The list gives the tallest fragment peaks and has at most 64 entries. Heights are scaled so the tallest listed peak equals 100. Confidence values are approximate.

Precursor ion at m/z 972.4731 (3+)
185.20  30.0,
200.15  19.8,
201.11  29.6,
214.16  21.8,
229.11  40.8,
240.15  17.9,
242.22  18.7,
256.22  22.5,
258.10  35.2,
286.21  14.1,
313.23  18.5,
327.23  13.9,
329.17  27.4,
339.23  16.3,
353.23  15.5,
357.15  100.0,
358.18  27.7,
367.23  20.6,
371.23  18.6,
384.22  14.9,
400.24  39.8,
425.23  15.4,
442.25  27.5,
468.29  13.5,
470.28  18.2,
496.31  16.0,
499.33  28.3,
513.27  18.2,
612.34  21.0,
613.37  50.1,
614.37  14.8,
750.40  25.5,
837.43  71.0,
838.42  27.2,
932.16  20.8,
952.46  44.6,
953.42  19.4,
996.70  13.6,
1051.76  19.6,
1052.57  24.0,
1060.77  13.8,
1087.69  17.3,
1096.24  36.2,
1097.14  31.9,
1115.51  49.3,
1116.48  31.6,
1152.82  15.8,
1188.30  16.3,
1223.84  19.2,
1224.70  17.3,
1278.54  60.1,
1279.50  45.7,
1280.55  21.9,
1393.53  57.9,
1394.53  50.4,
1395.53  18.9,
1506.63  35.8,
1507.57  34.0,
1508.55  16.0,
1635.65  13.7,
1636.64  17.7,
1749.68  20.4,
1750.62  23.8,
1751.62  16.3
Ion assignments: 185.20 [y1 +R(+10)] | 286.21 [y2 +T] | 400.24 [y3 +N] | 499.33 [y4 +V] | 613.37 [y5 +N] | 750.40 [y6 +H] | 837.43 [y7 +S] | 952.46 [y8 +D] | 1115.51 [y9 +Y] | 1278.54 [y10 +Y] | 1393.53 [y11 +D] | 1506.63 [y12 +L] | 1635.65 [y13 +E] | 1749.68 [y14 +N] | 932.16 [y15²⁺ +L] | 996.70 [y16²⁺ +E] | 1060.77 [y17²⁺ +Q] | 1096.24 [y18²⁺ +A] | 1152.82 [y19²⁺ +I] | 1188.30 [y20²⁺ +A] | 1223.84 [y21²⁺ +A] | 229.11 [b2 +VE] | 357.15 [b3 +Q] | 470.28 [b4 +I] | 612.34 [b6 +AA] | 339.23 [b3-H2O] | 201.11 [a2] | 329.17 [a3] | 442.25 [a4] | 513.27 [a5] | 358.18 [b3 M+1] | 614.37 [y5 M+1] | 838.42 [y7 M+1] | 953.42 [y8 M+1] | 1116.48 [y9 M+1] | 1279.50 [y10 M+1] | 1394.53 [y11 M+1] | 1507.57 [y12 M+1] | 1750.62 [y14 M+1]
First choice: VEQIAAIAQELNELDYYDSHNVNTR(+10) [0.99]
Theoretical neutral mass: 2914.3972 Da
Error: +0.1 ppm
Intensity explained: 72%
Bond coverage: 23 of 24

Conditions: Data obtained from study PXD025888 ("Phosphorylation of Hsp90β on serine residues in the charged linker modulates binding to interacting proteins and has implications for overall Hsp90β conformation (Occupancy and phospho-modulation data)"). Sample origin: Homo sapiens. Instrument | Orbitrap Fusion. Fragment tolerance: 0.5 m/z.